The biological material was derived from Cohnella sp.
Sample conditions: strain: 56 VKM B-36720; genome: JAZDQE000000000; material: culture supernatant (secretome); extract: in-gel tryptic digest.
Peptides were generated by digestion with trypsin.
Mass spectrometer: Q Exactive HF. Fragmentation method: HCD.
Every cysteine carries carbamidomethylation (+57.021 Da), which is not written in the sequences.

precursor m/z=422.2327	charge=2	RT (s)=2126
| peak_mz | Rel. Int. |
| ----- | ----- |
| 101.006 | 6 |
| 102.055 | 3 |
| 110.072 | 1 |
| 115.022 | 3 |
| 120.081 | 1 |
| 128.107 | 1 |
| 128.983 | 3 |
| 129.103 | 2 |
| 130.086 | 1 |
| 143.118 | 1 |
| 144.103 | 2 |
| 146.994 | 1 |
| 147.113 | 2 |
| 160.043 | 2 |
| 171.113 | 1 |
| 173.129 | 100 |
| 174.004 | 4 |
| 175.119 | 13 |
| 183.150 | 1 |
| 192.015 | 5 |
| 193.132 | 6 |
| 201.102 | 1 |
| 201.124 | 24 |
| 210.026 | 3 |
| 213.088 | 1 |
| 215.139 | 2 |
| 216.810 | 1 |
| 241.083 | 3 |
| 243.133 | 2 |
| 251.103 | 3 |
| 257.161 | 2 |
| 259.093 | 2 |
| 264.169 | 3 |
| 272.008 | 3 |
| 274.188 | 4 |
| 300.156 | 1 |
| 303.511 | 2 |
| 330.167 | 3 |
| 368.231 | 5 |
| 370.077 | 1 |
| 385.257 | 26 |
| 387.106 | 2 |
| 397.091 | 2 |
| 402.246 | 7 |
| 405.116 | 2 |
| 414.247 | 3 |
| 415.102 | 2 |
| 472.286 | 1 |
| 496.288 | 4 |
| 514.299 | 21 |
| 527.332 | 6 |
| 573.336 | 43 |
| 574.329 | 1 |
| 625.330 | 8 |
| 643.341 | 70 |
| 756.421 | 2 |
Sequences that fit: {"SLEEPIR": "confident, 99%"}
Modifications: none | Explained intensity: 67% | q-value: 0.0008 | Neutral mass: 842.451 Da | Order not shown by the fragments: P5-I6
Identified fragments: 175.119 -> y1; 385.257 -> y3; 514.299 -> y4; 643.341 -> y5; 756.421 -> y6; 201.124 -> b2; 330.167 -> b3; 368.231 -> y3-NH3; 496.288 -> y4-H2O; 625.330 -> y5-H2O; 173.129 -> a2; 215.139 -> internal LE-CO; 241.083 -> internal EE-H2O; 243.133 -> internal LE; 259.093 -> internal EE; 102.055 -> immonium E